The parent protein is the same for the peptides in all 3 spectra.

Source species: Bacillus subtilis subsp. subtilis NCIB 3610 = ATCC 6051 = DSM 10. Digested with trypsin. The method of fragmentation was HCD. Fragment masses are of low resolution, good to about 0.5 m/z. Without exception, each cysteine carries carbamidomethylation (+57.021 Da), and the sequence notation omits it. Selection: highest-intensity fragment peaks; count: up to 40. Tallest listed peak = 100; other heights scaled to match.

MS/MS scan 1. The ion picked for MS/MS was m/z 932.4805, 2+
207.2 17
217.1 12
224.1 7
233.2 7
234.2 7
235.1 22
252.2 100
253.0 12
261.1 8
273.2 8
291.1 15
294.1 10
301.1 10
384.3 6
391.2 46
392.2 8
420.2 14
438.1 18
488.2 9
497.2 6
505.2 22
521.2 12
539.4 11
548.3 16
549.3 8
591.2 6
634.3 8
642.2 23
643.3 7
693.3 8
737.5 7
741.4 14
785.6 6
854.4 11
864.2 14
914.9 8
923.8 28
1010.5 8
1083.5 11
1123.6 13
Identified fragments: {"b2": 252.2, "y3": 391.2, "prec-H2O++": 923.8, "y5": 642.2, "b2-NH3": 235.1, "y4": 505.2, "b3": 438.1, "y14++": 864.2, "b3-H2O": 420.2, "y6": 741.4, "b9": 1123.6, "b4-H2O": 521.2, "y7": 854.4, "y9": 1083.5, "b4": 539.4, "y2": 294.1, "y4-NH3": 488.2, "b5-H2O": 634.3, "y3 iso1": 392.2, "b8": 1010.5, "b12++": 737.5, "y5 iso1": 643.3, "b2-H2O": 234.2, "a2": 224.1}
Putative peptide: HNWTLETQLVHNPFK (0.99)

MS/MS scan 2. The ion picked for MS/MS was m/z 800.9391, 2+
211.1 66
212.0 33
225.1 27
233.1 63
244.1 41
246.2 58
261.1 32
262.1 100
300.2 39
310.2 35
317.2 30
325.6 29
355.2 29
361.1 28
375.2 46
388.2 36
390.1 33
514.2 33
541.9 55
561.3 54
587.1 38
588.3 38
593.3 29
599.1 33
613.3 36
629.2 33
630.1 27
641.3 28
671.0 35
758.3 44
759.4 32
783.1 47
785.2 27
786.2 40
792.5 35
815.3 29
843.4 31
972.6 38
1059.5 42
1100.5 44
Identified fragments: {"a2": 233.1, "y2": 246.2, "y8": 758.3, "b11": 1100.5, "y11": 1059.5, "y10": 972.6, "y4": 388.2, "y14++": 671.0, "y12++": 599.1, "b6": 629.2, "b2": 261.1, "b8": 843.4, "y3": 317.2, "a8": 815.3}
Putative peptide: FLSGHSDVLSGLAAVK (0.99)

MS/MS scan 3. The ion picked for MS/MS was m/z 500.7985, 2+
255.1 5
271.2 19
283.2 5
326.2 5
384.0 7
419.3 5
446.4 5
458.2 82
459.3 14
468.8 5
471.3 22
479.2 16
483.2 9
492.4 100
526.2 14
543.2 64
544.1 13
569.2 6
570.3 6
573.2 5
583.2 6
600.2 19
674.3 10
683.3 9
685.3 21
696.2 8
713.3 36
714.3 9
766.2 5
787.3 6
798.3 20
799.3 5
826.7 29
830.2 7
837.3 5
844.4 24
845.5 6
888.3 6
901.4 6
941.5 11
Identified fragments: {"y4": 458.2, "b5": 543.2, "b7": 713.3, "y8": 844.4, "a7": 685.3, "b6": 600.2, "b5-NH3": 526.2, "y4 iso1": 459.3, "b5 iso1": 544.1, "y6": 674.3, "b7 iso1": 714.3, "b7-NH3": 696.2, "y7": 787.3, "y8 iso1": 845.5, "b6-NH3": 583.2, "y5": 573.2}
Putative peptide: RGITDGLLR (0.99)

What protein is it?
Cystathionine beta-lyase MetC (metC, O31632).

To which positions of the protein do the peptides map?
HNWTLETQLVHNPFK (4-18), FLSGHSDVLSGLAAVK (201-216), RGITDGLLR (354-362).

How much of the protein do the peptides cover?
Coverage by residue: 40 of 390 (10%).